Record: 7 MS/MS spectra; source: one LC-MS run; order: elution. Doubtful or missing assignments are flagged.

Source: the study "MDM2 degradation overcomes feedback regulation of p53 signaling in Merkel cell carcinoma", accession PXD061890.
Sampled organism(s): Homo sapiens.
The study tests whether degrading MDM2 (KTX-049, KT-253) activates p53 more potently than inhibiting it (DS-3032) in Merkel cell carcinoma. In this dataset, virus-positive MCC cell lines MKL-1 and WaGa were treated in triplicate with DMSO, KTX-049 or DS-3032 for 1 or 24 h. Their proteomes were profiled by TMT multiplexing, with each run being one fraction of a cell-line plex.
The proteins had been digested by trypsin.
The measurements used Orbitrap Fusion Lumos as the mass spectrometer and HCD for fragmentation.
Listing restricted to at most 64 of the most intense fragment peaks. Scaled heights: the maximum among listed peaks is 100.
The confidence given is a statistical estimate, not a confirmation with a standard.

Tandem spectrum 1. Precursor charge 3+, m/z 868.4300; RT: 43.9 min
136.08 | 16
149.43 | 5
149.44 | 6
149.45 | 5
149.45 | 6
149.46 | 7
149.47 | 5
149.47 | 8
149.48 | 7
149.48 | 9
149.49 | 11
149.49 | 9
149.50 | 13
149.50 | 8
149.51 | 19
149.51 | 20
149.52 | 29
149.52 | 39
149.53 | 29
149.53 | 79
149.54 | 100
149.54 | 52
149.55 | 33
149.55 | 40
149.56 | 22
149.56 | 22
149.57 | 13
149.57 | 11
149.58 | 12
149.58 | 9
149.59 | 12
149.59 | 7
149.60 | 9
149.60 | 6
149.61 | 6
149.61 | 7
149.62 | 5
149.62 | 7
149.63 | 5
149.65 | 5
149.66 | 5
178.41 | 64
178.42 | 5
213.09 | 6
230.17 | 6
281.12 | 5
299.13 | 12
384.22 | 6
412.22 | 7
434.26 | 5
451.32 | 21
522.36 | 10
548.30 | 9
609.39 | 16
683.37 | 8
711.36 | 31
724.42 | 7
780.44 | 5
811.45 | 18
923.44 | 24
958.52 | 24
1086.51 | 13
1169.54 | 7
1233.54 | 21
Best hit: (+304.21)-ENYPDYM(+15.99)PSNIFSDSAK(+304.21) as its M+1 isotope
Estimated confidence: very strong, 98%
Peaks accounted for:
136.08 | 16 immonium Y
149.43 | 5 none
149.44 | 6 none
149.45 | 5 none
149.45 | 6 none
149.46 | 7 none
149.47 | 5 none
149.47 | 8 none
149.48 | 7 none
149.48 | 9 none
149.49 | 11 none
149.49 | 9 none
149.50 | 13 none
149.50 | 8 none
149.51 | 19 none
149.51 | 20 none
149.52 | 29 none
149.52 | 39 none
149.53 | 29 none
149.53 | 79 none
149.54 | 100 none
149.54 | 52 none
149.55 | 33 none
149.55 | 40 none
149.56 | 22 none
149.56 | 22 none
149.57 | 13 none
149.57 | 11 none
149.58 | 12 none
149.58 | 9 none
149.59 | 12 none
149.59 | 7 none
149.60 | 9 none
149.60 | 6 none
149.61 | 6 none
149.61 | 7 none
149.62 | 5 none
149.62 | 7 none
149.63 | 5 none
149.65 | 5 none
149.66 | 5 none
178.41 | 64 none
178.42 | 5 none
213.09 | 6 none
230.17 | 6 none
281.12 | 5 int PSN-H2O
299.13 | 12 int PSN
384.22 | 6 none
412.22 | 7 int PSNI
434.26 | 5 b1
451.32 | 21 y1
522.36 | 10 y2
548.30 | 9 b2
609.39 | 16 y3
683.37 | 8 a3
711.36 | 31 b3
724.42 | 7 y4
780.44 | 5 none
811.45 | 18 y5
923.44 | 24 b5
958.52 | 24 y6
1086.51 | 13 b6
1169.54 | 7 b7-CH4SO
1233.54 | 21 b7

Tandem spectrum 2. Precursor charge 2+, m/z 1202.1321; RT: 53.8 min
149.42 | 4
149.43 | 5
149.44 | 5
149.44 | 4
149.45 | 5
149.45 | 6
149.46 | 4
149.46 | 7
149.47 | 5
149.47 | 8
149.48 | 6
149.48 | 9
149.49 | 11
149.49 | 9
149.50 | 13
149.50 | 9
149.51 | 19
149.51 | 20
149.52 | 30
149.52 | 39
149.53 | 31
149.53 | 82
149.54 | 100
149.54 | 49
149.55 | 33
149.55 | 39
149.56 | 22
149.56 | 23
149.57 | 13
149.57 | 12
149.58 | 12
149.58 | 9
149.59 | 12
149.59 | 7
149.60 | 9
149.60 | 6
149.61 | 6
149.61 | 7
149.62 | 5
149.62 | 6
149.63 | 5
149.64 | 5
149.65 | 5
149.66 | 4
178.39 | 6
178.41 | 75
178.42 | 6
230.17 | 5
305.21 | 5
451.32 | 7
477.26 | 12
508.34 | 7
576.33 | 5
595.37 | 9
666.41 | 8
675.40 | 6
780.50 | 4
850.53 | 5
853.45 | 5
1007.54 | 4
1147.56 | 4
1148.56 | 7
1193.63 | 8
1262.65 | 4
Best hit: (+304.21)-MELSLENVTVEGNAC(+57.02)K(+304.21) as its M+1 isotope
Estimated confidence: weak, 50%
Other candidates: (+304.21)-RSPSSPSHPHM(+15.99)ASQSGK(+304.21) as its M+1 isotope (very weak, 5%)
Different peptides fit this precursor.
Peaks accounted for for the first candidate:
149.42 | 4 none
149.43 | 5 none
149.44 | 5 none
149.44 | 4 none
149.45 | 5 none
149.45 | 6 none
149.46 | 4 none
149.46 | 7 none
149.47 | 5 none
149.47 | 8 none
149.48 | 6 none
149.48 | 9 none
149.49 | 11 none
149.49 | 9 none
149.50 | 13 none
149.50 | 9 none
149.51 | 19 none
149.51 | 20 none
149.52 | 30 none
149.52 | 39 none
149.53 | 31 none
149.53 | 82 none
149.54 | 100 none
149.54 | 49 none
149.55 | 33 none
149.55 | 39 none
149.56 | 22 none
149.56 | 23 none
149.57 | 13 none
149.57 | 12 none
149.58 | 12 none
149.58 | 9 none
149.59 | 12 none
149.59 | 7 none
149.60 | 9 none
149.60 | 6 none
149.61 | 6 none
149.61 | 7 none
149.62 | 5 none
149.62 | 6 none
149.63 | 5 none
149.64 | 5 none
149.65 | 5 none
149.66 | 4 none
178.39 | 6 none
178.41 | 75 none
178.42 | 6 none
230.17 | 5 none
305.21 | 5 tag ion
451.32 | 7 y1
477.26 | 12 none
508.34 | 7 none
576.33 | 5 none
595.37 | 9 none
666.41 | 8 none
675.40 | 6 none
780.50 | 4 none
850.53 | 5 none
853.45 | 5 y5
1007.54 | 4 b6
1147.56 | 4 none
1148.56 | 7 none
1193.63 | 8 none
1262.65 | 4 none

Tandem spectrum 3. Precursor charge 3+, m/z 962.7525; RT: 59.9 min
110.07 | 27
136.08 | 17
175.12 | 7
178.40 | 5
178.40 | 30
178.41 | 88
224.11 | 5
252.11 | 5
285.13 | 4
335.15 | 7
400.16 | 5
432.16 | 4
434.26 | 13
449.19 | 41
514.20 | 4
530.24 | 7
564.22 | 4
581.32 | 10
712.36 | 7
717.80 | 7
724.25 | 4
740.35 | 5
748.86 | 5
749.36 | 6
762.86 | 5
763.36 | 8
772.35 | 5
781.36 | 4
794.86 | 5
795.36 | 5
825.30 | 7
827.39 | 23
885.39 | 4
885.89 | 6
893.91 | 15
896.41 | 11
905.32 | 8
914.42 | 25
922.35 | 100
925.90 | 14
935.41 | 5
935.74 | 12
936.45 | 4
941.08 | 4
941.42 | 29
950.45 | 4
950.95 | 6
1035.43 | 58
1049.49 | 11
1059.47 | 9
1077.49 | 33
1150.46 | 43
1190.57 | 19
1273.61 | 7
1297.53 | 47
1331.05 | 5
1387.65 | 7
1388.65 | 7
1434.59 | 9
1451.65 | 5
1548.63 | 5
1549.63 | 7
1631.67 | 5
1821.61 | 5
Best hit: (+304.21)-EFMDSYLM(+15.99)NHFDLPTC(+57.02)DNC(+57.02)R as its M+1 isotope
Estimated confidence: very strong, 99%
Peaks accounted for:
110.07 | 27 immonium H
136.08 | 17 immonium Y
175.12 | 7 y1
178.40 | 5 none
178.40 | 30 none
178.41 | 88 none
224.11 | 5 int NH-CO
252.11 | 5 int NH
285.13 | 4 int HF
335.15 | 7 y2
400.16 | 5 int HFD
432.16 | 4 y3-NH3
434.26 | 13 b1
449.19 | 41 y3
514.20 | 4 int NHFD
530.24 | 7 none
564.22 | 4 y4
581.32 | 10 b2
712.36 | 7 b3
717.80 | 7 y11++
724.25 | 4 y5
740.35 | 5 none
748.86 | 5 none
749.36 | 6 none
762.86 | 5 none
763.36 | 8 none
772.35 | 5 none
781.36 | 4 none
794.86 | 5 b10++
795.36 | 5 b10++ isotope
825.30 | 7 y6
827.39 | 23 b4
885.39 | 4 none
885.89 | 6 none
893.91 | 15 none
896.41 | 11 b5-H2O
905.32 | 8 y7-NH3
914.42 | 25 b5
922.35 | 100 y7
925.90 | 14 b12++
935.41 | 5 none
935.74 | 12 none
936.45 | 4 none
941.08 | 4 precursor-CH4SO+++
941.42 | 29 precursor-CH4SO+++ isotope
950.45 | 4 none
950.95 | 6 none
1035.43 | 58 y8
1049.49 | 11 a6
1059.47 | 9 b6-H2O
1077.49 | 33 b6
1150.46 | 43 y9
1190.57 | 19 b7
1273.61 | 7 b8-CH4SO
1297.53 | 47 y10
1331.05 | 5 none
1387.65 | 7 b9-CH4SO
1388.65 | 7 b9-CH4SO isotope
1434.59 | 9 y11
1451.65 | 5 b9
1548.63 | 5 y12
1549.63 | 7 y12 isotope
1631.67 | 5 y13-CH4SO
1821.61 | 5 none

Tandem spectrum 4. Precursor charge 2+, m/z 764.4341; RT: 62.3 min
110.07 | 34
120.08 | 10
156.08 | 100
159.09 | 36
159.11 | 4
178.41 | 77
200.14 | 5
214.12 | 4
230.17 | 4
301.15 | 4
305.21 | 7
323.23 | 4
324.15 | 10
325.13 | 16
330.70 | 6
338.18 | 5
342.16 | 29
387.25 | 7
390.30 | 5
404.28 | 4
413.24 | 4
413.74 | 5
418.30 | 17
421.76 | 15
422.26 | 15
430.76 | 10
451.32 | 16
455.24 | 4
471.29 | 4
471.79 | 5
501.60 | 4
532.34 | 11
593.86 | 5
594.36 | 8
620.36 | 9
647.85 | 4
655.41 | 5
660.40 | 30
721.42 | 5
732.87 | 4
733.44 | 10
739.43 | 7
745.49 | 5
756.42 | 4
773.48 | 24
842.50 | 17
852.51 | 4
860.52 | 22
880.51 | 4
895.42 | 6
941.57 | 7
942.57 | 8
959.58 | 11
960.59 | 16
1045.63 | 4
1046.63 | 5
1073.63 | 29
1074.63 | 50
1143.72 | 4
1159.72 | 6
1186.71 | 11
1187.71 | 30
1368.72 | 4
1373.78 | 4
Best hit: (+304.21)-LNQLSVNLWH
Estimated confidence: very strong, 99%
Peaks accounted for:
110.07 | 34 immonium H
120.08 | 10 none
156.08 | 100 y1
159.09 | 36 immonium W
159.11 | 4 none
178.41 | 77 none
200.14 | 5 none
214.12 | 4 int VN
230.17 | 4 none
301.15 | 4 int SVN
305.21 | 7 tag ion
323.23 | 4 none
324.15 | 10 y2-H2O
325.13 | 16 none
330.70 | 6 none
338.18 | 5 none
342.16 | 29 y2
387.25 | 7 none
390.30 | 5 a1
404.28 | 4 none
413.24 | 4 none
413.74 | 5 none
418.30 | 17 b1
421.76 | 15 none
422.26 | 15 none
430.76 | 10 none
451.32 | 16 none
455.24 | 4 y3
471.29 | 4 none
471.79 | 5 none
501.60 | 4 none
532.34 | 11 b2
593.86 | 5 none
594.36 | 8 none
620.36 | 9 none
647.85 | 4 none
655.41 | 5 none
660.40 | 30 b3
721.42 | 5 none
732.87 | 4 none
733.44 | 10 none
739.43 | 7 none
745.49 | 5 a4
756.42 | 4 none
773.48 | 24 b4
842.50 | 17 b5-H2O
852.51 | 4 none
860.52 | 22 b5
880.51 | 4 none
895.42 | 6 none
941.57 | 7 b6-H2O
942.57 | 8 b6-H2O isotope
959.58 | 11 b6
960.59 | 16 none
1045.63 | 4 a7
1046.63 | 5 none
1073.63 | 29 b7
1074.63 | 50 none
1143.72 | 4 none
1159.72 | 6 none
1186.71 | 11 b8
1187.71 | 30 none
1368.72 | 4 none
1373.78 | 4 none

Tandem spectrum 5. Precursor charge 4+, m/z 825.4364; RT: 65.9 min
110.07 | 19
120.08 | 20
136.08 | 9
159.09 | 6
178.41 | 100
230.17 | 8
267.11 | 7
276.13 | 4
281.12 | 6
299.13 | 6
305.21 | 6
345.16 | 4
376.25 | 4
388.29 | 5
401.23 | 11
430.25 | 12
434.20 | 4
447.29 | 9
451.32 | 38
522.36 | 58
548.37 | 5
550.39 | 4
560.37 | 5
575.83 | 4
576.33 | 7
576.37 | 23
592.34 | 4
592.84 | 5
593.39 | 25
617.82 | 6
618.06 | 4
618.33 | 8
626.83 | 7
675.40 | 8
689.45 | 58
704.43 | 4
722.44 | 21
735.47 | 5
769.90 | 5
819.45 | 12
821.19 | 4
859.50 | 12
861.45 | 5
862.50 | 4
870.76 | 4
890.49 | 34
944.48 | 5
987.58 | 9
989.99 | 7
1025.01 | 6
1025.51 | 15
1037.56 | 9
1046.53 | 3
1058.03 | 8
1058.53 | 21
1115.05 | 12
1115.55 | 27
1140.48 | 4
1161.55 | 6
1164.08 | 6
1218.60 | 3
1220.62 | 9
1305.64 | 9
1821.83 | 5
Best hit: (+304.21)-AALDSGAFQSVWVSTDHDEIENVAK(+304.21) as its M+1 isotope
Estimated confidence: strong, 90%
Peaks accounted for:
110.07 | 19 immonium H
120.08 | 20 immonium F
136.08 | 9 none
159.09 | 6 immonium W
178.41 | 100 none
230.17 | 8 none
267.11 | 7 none
276.13 | 4 int GAF
281.12 | 6 none
299.13 | 6 none
305.21 | 6 tag ion
345.16 | 4 none
376.25 | 4 b1
388.29 | 5 none
401.23 | 11 none
430.25 | 12 none
434.20 | 4 int AFQS
447.29 | 9 b2
451.32 | 38 y1
522.36 | 58 y2
548.37 | 5 none
550.39 | 4 none
560.37 | 5 b3
575.83 | 4 none
576.33 | 7 none
576.37 | 23 none
592.34 | 4 none
592.84 | 5 none
593.39 | 25 none
617.82 | 6 none
618.06 | 4 none
618.33 | 8 none
626.83 | 7 none
675.40 | 8 b4
689.45 | 58 none
704.43 | 4 none
722.44 | 21 none
735.47 | 5 y4
769.90 | 5 none
819.45 | 12 b6
821.19 | 4 none
859.50 | 12 none
861.45 | 5 none
862.50 | 4 a7
870.76 | 4 none
890.49 | 34 b7
944.48 | 5 none
987.58 | 9 none
989.99 | 7 none
1025.01 | 6 none
1025.51 | 15 none
1037.56 | 9 b8
1046.53 | 3 none
1058.03 | 8 y16-H2O++
1058.53 | 21 y16-NH3++
1115.05 | 12 none
1115.55 | 27 none
1140.48 | 4 none
1161.55 | 6 none
1164.08 | 6 none
1218.60 | 3 none
1220.62 | 9 none
1305.64 | 9 none
1821.83 | 5 none

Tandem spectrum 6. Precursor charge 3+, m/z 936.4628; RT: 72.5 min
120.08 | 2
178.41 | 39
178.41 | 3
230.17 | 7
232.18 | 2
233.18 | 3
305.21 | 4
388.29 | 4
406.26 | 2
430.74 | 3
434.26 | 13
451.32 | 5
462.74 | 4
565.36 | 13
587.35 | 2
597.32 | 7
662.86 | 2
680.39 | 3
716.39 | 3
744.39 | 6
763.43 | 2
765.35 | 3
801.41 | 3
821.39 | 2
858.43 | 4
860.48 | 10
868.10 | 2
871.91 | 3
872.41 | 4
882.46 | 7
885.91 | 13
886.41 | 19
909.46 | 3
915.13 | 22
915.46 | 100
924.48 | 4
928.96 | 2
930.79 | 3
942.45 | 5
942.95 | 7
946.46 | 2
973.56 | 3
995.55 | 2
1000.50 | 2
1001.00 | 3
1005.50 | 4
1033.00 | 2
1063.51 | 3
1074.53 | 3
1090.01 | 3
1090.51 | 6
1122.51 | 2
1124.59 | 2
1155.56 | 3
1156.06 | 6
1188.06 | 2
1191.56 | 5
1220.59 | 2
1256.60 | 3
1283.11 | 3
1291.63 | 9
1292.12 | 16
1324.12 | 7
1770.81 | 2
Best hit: (+304.21)-EYFGGFGEVESIELPM(+15.99)DNK(+304.21) with a sodium ion in place of a proton (+21.982 Da); the site is not settled
Estimated confidence: strong, 90%
Peaks accounted for:
120.08 | 2 immonium F
178.41 | 39 none
178.41 | 3 none
230.17 | 7 none
232.18 | 2 none
233.18 | 3 none
305.21 | 4 tag ion
388.29 | 4 none
406.26 | 2 a1
430.74 | 3 y5-CH4SO++
434.26 | 13 b1
451.32 | 5 y1
462.74 | 4 y5++
565.36 | 13 y2
587.35 | 2 none
597.32 | 7 b2
662.86 | 2 none
680.39 | 3 y3
716.39 | 3 a3
744.39 | 6 b3
763.43 | 2 y4-CH4SO
765.35 | 3 none
801.41 | 3 b4
821.39 | 2 none
858.43 | 4 b5
860.48 | 10 y5-CH4SO
868.10 | 2 none
871.91 | 3 none
872.41 | 4 none
882.46 | 7 none
885.91 | 13 none
886.41 | 19 none
909.46 | 3 none
915.13 | 22 precursor-CH4SO+++
915.46 | 100 none
924.48 | 4 y5
928.96 | 2 none
930.79 | 3 precursor-NH3+++
942.45 | 5 none
942.95 | 7 none
946.46 | 2 none
973.56 | 3 y6-CH4SO
995.55 | 2 none
1000.50 | 2 none
1001.00 | 3 none
1005.50 | 4 b6
1033.00 | 2 none
1063.51 | 3 none
1074.53 | 3 none
1090.01 | 3 none
1090.51 | 6 none
1122.51 | 2 none
1124.59 | 2 none
1155.56 | 3 none
1156.06 | 6 none
1188.06 | 2 none
1191.56 | 5 b8
1220.59 | 2 none
1256.60 | 3 none
1283.11 | 3 none
1291.63 | 9 none
1292.12 | 16 none
1324.12 | 7 none
1770.81 | 2 b13

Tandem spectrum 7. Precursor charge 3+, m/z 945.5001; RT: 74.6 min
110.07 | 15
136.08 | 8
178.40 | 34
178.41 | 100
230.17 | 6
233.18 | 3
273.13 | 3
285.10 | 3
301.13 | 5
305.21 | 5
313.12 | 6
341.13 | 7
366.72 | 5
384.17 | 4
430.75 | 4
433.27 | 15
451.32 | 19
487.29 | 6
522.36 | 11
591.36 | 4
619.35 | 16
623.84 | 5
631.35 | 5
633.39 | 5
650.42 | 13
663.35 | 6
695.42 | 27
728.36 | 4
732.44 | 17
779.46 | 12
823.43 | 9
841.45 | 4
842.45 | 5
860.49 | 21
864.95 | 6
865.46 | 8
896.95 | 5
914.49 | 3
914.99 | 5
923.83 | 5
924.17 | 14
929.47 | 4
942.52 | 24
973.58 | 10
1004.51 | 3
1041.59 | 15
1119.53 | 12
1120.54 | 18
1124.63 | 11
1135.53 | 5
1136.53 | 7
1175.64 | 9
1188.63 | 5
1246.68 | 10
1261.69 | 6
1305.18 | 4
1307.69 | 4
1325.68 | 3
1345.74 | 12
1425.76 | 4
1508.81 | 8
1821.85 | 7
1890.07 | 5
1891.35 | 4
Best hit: (+304.21)-QWIQISDAVYHM(+15.99)VYEQAK(+304.21) as its M+1 isotope
Estimated confidence: very strong, 99%
Peaks accounted for:
110.07 | 15 immonium H
136.08 | 8 immonium Y
178.40 | 34 none
178.41 | 100 none
230.17 | 6 none
233.18 | 3 none
273.13 | 3 int YH-CO
285.10 | 3 int HM(+15.99)
301.13 | 5 int YH
305.21 | 5 tag ion
313.12 | 6 none
341.13 | 7 none
366.72 | 5 none
384.17 | 4 none
430.75 | 4 none
433.27 | 15 b1
451.32 | 19 y1
487.29 | 6 none
522.36 | 11 y2
591.36 | 4 a2
619.35 | 16 b2
623.84 | 5 none
631.35 | 5 y8-CH4SO++
633.39 | 5 y3-NH3
650.42 | 13 y3
663.35 | 6 y8++
695.42 | 27 none
728.36 | 4 none
732.44 | 17 b3
779.46 | 12 y4
823.43 | 9 b11++
841.45 | 4 none
842.45 | 5 none
860.49 | 21 b4
864.95 | 6 none
865.46 | 8 none
896.95 | 5 b12++
914.49 | 3 none
914.99 | 5 none
923.83 | 5 precursor-CH4SO+++
924.17 | 14 precursor-CH4SO+++ isotope
929.47 | 4 none
942.52 | 24 y5
973.58 | 10 b5
1004.51 | 3 none
1041.59 | 15 y6
1119.53 | 12 none
1120.54 | 18 none
1124.63 | 11 y7-CH4SO
1135.53 | 5 none
1136.53 | 7 none
1175.64 | 9 b7
1188.63 | 5 y7
1246.68 | 10 b8
1261.69 | 6 y8-CH4SO
1305.18 | 4 none
1307.69 | 4 none
1325.68 | 3 y8
1345.74 | 12 b9
1425.76 | 4 none
1508.81 | 8 b10
1821.85 | 7 none
1890.07 | 5 none
1891.35 | 4 none